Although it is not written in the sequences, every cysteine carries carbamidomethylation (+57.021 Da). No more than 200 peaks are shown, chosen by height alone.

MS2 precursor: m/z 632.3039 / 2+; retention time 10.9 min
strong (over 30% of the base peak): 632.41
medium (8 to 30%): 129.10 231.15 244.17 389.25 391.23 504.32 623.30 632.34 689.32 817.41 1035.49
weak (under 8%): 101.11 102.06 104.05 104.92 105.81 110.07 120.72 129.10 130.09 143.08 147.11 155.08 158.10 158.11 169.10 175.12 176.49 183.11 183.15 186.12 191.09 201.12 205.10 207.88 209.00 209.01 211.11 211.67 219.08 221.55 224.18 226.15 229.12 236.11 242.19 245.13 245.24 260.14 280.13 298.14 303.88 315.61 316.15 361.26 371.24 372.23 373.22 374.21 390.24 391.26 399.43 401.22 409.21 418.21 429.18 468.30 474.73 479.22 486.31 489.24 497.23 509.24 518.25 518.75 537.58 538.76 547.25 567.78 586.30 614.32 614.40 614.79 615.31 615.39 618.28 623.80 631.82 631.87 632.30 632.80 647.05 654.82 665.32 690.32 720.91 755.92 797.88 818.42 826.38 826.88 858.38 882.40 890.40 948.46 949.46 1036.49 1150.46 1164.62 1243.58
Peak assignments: 175.12 (y1 +R), 374.21 (y3 +AQ), 489.24 (y4 +D), 618.28 (y5 +E), 689.32 (y6 +A), 817.41 (y7 +K), 409.21 (y7++), 948.46 (y8 +M), 474.73 (y8++), 1035.49 (y9 +S), 518.25 (y9++), 567.78 (y10++ +V), 229.12 (b2 +EV), 316.15 (b3 +S), 890.40 (b8), 509.24 (y9-H2O++), 211.11 (b2-H2O), 298.14 (b3-H2O), 429.18 (b4-H2O), 102.06 (a1), 201.12 (a2), 623.30 (prec-H2O++), 191.09 (int. SM-CO), 219.08 (int. SM), 260.14 (int. MK), 418.21 (int. SMKA), 101.11 (imm K), 104.05 (imm M), 518.75 (y9++ 13C), 623.80 (prec-H2O++ 13C), 690.32 (y6 13C), 818.42 (y7 13C), 949.46 (y8 13C), 1036.49 (y9 13C)
Plausible peptides:
  EVSMKAEDAQR [0.99]
Modified residues: none | Molecular formula: C50H86N16O20S | Calculated monoisotopic mass: 1262.5925 Da | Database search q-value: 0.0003 | Protein match: Protein XRP2 (RP2, O75695) | Protein positions: 269-279

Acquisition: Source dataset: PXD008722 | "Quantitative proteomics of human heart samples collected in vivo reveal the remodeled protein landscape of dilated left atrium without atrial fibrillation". Sample source (organism): Homo sapiens. Experimental condition: material: right atrium biopsy; clinical group: mitral valve regurgitation; fraction: 6. The digestion used trypsin. Instrument and fragmentation method: Q Exactive, HCD.